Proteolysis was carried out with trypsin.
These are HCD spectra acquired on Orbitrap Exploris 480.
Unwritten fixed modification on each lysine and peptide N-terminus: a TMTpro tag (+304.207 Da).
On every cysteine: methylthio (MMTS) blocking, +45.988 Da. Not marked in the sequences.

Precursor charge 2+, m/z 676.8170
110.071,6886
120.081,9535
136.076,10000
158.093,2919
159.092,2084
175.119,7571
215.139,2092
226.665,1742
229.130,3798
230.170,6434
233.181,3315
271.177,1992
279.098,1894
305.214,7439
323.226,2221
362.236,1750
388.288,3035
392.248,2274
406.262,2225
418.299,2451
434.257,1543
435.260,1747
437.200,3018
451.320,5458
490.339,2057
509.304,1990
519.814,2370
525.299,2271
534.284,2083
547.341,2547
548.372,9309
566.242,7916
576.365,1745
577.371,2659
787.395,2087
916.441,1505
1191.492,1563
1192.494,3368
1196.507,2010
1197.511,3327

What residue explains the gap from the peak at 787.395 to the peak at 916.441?
gap=129.046; residue=glutamate (E); residue mass=129.043

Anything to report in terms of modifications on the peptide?
None.

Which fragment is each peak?
120.081 -> imm F, 136.076 -> imm Y, 158.093 -> y1-NH3, 175.119 -> y1, 271.177 -> y2-NH3, 305.214 -> intact tag, 362.236 -> b1, 437.200 -> y3, 509.304 -> b2, 566.242 -> y4, 787.395 -> b4, 916.441 -> b5

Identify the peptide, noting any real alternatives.
GFYDECLR (prob. 0.99)